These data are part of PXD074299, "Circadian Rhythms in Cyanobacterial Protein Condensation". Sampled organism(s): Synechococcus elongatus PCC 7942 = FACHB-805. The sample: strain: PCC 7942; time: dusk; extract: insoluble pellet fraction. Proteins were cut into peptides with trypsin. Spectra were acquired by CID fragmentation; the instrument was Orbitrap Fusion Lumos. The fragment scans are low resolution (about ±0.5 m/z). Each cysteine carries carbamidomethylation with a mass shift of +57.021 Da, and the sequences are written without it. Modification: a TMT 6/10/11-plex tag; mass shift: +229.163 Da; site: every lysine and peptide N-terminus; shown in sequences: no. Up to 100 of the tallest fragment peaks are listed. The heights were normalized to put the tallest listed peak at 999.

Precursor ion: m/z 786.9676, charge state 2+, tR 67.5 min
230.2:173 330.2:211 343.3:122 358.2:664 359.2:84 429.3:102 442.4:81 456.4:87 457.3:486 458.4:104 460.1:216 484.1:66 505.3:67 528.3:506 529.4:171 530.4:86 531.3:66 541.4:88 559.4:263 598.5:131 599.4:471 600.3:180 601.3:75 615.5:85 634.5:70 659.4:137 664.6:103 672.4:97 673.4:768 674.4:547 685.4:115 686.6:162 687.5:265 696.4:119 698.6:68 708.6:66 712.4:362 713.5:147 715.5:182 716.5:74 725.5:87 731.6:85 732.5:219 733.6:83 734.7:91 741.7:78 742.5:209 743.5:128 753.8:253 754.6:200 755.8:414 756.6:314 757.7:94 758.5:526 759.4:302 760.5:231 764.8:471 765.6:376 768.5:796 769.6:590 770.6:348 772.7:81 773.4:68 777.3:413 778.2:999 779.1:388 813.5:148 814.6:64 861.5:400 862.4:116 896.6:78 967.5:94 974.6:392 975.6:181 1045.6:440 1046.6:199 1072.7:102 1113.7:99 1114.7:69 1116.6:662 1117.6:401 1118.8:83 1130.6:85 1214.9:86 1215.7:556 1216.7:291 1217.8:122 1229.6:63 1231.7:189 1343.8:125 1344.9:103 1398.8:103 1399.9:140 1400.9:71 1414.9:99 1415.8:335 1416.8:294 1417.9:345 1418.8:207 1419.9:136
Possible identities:
#1 QVAALTTAQTALR (prob. 99%)
PTMs: only the fixed ones
Elemental formula: C65[13C]4H122N19[15N]O21
Calculated monoisotopic mass: 1571.9198 Da
Intensity explained: 40%
Neutral mass: 1571.921 Da
Ion assignments: 359.2 (y3 +ALR), 659.4 (y6 +AQT), 760.5 (y7 +T), 861.5 (y8 +T), 974.6 (y9 +L), 1045.6 (y10 +A), 1116.6 (y11 +A), 1215.7 (y12 +V), 358.2 (b1 +Q), 457.3 (b2 +V), 528.3 (b3 +A), 599.4 (b4 +A), 712.4 (b5 +L), 813.5 (b6 +T), 1113.7 (b9 +TAQ), 1398.8 (b12 +TAL), 896.6 (b7-H2O), 330.2 (a1), 429.3 (a2), 778.2 (precursor-H2O^2+), 458.4 (b2 M+1), 529.4 (b3 M+1), 600.3 (b4 M+1), 713.5 (b5 M+1), 814.6 (b6 M+1), 862.4 (y8 M+1), 975.6 (y9 M+1), 1046.6 (y10 M+1), 1114.7 (b9 M+1), 1117.6 (y11 M+1), 1216.7 (y12 M+1)